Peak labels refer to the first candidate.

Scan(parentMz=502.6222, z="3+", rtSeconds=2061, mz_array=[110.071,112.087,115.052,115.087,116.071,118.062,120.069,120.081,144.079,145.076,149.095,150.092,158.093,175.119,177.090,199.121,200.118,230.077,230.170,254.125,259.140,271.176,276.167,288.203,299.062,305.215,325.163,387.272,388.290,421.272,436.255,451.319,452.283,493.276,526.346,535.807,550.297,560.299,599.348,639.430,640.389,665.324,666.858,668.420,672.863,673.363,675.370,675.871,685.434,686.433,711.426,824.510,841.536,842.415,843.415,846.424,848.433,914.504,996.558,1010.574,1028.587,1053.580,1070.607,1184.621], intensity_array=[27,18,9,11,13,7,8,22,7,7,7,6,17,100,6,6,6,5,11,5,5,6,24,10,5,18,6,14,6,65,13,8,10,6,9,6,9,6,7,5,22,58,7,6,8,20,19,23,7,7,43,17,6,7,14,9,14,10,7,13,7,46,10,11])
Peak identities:
m/z 175.119: y1 +R
m/z 288.203: y2 +L
m/z 387.272: y3 +V
m/z 841.536: y7
m/z 421.272: y7^2+
m/z 1070.607: y10 +GGD
m/z 535.807: y10^2+
m/z 436.255: b1 +[TMTpro]-M
m/z 493.276: b2 +G
m/z 550.297: b3 +G
m/z 665.324: b4 +D
m/z 560.299: b8^2+
m/z 158.093: y1-NH3
m/z 271.176: y2-NH3
m/z 526.346: y4-NH3
m/z 640.389: y5-NH3
m/z 711.426: y6-NH3
m/z 824.510: y7-NH3
m/z 996.558: y9-NH3
m/z 1053.580: y10-NH3
m/z 230.077: int GGD
m/z 112.087: Imm-R-NH3
m/z 305.215: tag ion
Top hit: [TMTpro]-MGGDIANRVLR (near certain)
Molecular formula: C57[13C]7H113N19[15N]2O18S | Theoretical neutral mass: 1504.8469 Da | Error: -1.4 ppm | Cleavages seen: 7 of 10 | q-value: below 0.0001 | Organism: Homo sapiens

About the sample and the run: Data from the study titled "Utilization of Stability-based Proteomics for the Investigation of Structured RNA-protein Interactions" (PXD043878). Sample species: Homo sapiens. Conditions of this sample: strain: LNCaP; material: nuclear lysate. Enzyme used for proteolysis: trypsin. The instrument in this experiment was Orbitrap Exploris 480; ions were fragmented by HCD.